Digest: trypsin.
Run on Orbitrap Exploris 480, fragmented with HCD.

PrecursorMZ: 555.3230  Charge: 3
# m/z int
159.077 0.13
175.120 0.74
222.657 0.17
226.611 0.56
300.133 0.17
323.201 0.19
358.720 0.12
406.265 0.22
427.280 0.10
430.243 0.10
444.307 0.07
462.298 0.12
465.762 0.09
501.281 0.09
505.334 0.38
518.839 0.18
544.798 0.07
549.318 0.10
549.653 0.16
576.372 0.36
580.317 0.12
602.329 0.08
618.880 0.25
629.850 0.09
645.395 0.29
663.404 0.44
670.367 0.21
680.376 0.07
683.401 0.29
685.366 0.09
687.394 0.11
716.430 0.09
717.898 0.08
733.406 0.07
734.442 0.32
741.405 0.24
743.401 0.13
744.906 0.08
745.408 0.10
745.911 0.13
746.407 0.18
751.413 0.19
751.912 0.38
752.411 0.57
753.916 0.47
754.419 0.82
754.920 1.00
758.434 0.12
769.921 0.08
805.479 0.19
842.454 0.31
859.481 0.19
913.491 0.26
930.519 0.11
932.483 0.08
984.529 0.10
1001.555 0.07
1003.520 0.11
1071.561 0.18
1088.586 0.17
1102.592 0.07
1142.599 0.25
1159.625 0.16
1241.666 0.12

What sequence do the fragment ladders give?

The precursor's neutral mass is 1662.947 Da, given m/z 555.3230 and charge 3+.

y-ion series, C-terminus onward, starting at 19.018 (water plus a proton):
y1 175.120: +156.102 = R
y3 444.307: +269.187 = tentatively L/I + R, order unknown
y5 687.394: +243.087 = tentatively D + Q, or E + N, or G + W, order unknown
y6 758.434: +71.040 = A
y7 859.481: +101.047 = T
y8 930.519: +71.038 = A
y9 1001.555: +71.036 = A
y10 1088.586: +87.031 = S
y11 1159.625: +71.039 = A
From: last y ion; to: whole peptide (MH+); difference: 504.33 = tentatively L/I + S, or T + V, after taking off the terminal +304.21, order unknown

b series from the N-terminal end, starting value H+ (1.007):
b1 406.265: +405.258 = T with the terminal +304.21
b2 505.334: +99.069 = V
b3 576.372: +71.038 = A
b4 663.404: +87.032 = S
b5 734.442: +71.038 = A
b6 805.479: +71.037 = A

These steps get as far as (tmtpro)-TVASAATA<gap 243.087><gap 269.187>R, leaving the gaps open.

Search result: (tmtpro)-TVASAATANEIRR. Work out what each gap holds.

NE weighs 243.086, for the gap of 243.087.
IR weighs 269.185, for the gap of 269.187.
Peptide mass: 1662.934 Da (calculated).

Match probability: 99%
Assignments: {"159.077": "int AS", "175.120": "y1", "222.657": "y3++", "406.265": "b1", "427.280": "y3-NH3", "430.243": "y7++", "444.307": "y3", "465.762": "y8++", "501.281": "y9++", "505.334": "b2", "544.798": "y10++", "549.318": "precursor-H2O+++", "549.653": "precursor-H2O+++ M+1", "576.372": "b3", "580.317": "y11++", "629.850": "y12++", "645.395": "b4-H2O", "663.404": "b4", "670.367": "y5-NH3", "687.394": "y5", "716.430": "b5-H2O", "734.442": "b5", "741.405": "y6-NH3", "758.434": "y6", "805.479": "b6", "842.454": "y7-NH3", "859.481": "y7", "913.491": "y8-NH3", "930.519": "y8", "984.529": "y9-NH3", "1001.555": "y9", "1071.561": "y10-NH3", "1088.586": "y10", "1142.599": "y11-NH3", "1159.625": "y11", "1241.666": "y12-NH3"}